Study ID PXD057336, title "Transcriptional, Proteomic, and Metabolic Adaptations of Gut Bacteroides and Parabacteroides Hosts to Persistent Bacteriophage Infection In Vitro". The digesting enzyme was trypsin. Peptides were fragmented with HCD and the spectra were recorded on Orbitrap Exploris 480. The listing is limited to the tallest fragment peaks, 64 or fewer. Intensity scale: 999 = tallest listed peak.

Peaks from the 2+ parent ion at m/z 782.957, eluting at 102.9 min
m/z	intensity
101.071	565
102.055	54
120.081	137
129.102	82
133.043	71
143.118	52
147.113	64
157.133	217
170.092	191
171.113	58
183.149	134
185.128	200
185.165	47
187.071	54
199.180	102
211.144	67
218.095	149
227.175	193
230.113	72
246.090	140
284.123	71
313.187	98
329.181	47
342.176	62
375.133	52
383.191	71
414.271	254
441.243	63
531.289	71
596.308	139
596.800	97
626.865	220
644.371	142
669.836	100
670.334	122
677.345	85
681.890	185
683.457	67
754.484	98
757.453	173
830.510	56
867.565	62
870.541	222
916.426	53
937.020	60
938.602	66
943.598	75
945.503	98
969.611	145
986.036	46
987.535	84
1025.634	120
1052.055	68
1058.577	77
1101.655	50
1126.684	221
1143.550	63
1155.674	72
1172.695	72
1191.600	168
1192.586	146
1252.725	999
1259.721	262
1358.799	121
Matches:
#1 ALQPGEVLLLENLR | 99%
Formula: C70H121N19O21
Calculated mass: 1563.8984 Da
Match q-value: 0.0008
Precursor neutral mass: 1563.899 Da
Specificity: one end was not made by the enzyme
Marked peaks:
101.071	565	immonium Q
102.055	54	immonium E
120.081	137	none
129.102	82	none
133.043	71	none
143.118	52	none
147.113	64	none
157.133	217	a2
170.092	191	none
171.113	58	none
183.149	134	none
185.128	200	b2
185.165	47	none
187.071	54	none
199.180	102	none
211.144	67	none
218.095	149	none
227.175	193	none
230.113	72	none
246.090	140	none
284.123	71	int PGE
313.187	98	b3
329.181	47	none
342.176	62	none
375.133	52	none
383.191	71	int PGEV
414.271	254	none
441.243	63	none
531.289	71	y4
596.308	139	b6
596.800	97	none
626.865	220	y11^2
644.371	142	y5
669.836	100	none
670.334	122	none
677.345	85	none
681.890	185	y12-18^2
683.457	67	none
754.484	98	none
757.453	173	y6
830.510	56	none
867.565	62	none
870.541	222	y7
916.426	53	none
937.020	60	none
938.602	66	none
943.598	75	none
945.503	98	none
969.611	145	y8
986.036	46	none
987.535	84	none
1025.634	120	none
1052.055	68	none
1058.577	77	none
1101.655	50	none
1126.684	221	none
1143.550	63	none
1155.674	72	y10
1172.695	72	none
1191.600	168	none
1192.586	146	none
1252.725	999	y11
1259.721	262	none
1358.799	121	none